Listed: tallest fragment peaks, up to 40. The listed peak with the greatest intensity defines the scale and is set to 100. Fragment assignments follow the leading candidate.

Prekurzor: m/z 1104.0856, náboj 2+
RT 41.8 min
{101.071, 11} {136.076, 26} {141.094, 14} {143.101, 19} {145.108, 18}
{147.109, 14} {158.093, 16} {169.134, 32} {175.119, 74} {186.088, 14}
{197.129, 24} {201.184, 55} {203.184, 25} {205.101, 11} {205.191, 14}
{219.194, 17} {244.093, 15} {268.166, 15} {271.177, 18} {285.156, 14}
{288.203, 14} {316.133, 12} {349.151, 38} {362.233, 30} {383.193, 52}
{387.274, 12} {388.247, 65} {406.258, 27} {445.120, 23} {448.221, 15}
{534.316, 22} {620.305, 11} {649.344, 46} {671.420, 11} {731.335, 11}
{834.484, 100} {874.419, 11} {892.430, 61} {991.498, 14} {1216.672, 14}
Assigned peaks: 175.119 = y1; 288.203 = y2; 387.274 = y3; 671.420 = y6; 834.484 = y7; 1216.672 = y11; 406.258 = b1; 534.316 = b2; 649.344 = b3; 892.430 = b5; 991.498 = b6; 158.093 = y1-17; 271.177 = y2-17; 874.419 = b5-18; 169.134 = VP-28 internal; 186.088 = GQ internal; 197.129 = VP internal; 244.093 = QD internal; 268.166 = PVA internal; 285.156 = GQV internal; 349.151 = YGQ internal; 383.193 = PVAD internal; 448.221 = YGQV internal; 101.071 = Q immonium; 136.076 = Y immonium
Ranked matches:
* [iTRAQ8plex]-TQDQDVPVADYGQVVLR (very strong)
Calculated monoisotopic mass: 2206.1537 Da
Matched intensity: 67%
Bond coverage: 10 of 16
Order not fixed by the main ion series: Q4-D5, P7-D10, G12-V14

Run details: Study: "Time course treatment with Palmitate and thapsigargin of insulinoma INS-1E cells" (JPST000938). Material from Rattus rattus was analysed. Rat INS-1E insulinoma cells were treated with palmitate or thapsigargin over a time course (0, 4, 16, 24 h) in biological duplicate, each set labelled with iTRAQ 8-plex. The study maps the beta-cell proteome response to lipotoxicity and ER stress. Sample details: material: INS-1E insulinoma cells; strain: INS-1E. The proteins underwent trypsin digestion. Fragmentation: HCD; instrument: LTQ Orbitrap Velos.